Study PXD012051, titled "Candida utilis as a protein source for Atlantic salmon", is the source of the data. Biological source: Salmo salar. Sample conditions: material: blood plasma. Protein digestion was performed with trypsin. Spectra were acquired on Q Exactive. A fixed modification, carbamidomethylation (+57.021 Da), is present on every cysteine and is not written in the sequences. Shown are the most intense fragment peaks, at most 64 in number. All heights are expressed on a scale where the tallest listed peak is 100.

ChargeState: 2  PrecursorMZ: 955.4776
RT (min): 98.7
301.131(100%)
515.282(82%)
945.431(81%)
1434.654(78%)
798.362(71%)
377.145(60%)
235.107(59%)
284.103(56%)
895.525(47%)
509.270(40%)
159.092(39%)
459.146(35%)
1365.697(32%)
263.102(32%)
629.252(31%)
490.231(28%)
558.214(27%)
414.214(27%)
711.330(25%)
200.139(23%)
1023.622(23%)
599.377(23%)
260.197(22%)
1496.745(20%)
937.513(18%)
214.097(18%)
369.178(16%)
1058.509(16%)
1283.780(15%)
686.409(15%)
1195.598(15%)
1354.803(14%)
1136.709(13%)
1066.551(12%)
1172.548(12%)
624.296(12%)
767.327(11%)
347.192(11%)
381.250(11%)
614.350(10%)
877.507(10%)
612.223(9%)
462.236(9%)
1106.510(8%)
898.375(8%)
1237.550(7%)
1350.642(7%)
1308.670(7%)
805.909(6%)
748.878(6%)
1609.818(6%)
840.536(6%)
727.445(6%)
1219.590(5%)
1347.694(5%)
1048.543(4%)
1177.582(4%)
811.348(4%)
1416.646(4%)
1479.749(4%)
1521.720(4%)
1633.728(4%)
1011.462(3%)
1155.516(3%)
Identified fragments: 159.092 imm. W, 260.197 y2, 284.103 b2-NH3, 301.131 b2, 414.214 b3, 599.377 y5, 686.409 y6, 748.878 y13(2+), 937.513 y8, 1048.543 y9-H2O, 1066.551 y9, 1177.582 y10-H2O, 1195.598 y10, 1308.670 y11, 1347.694 y12-H2O, 1365.697 y12, 1496.745 y13, 1521.720 b13, 1609.818 y14, 1633.728 b14-NH3
Proposed peptide: WNIMGLEEHNSPLELK, probability 99%
Monoisotopic mass: 1908.9404 Da
Mass error: +0.1 ppm
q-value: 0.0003
Observed mass: 1908.941 Da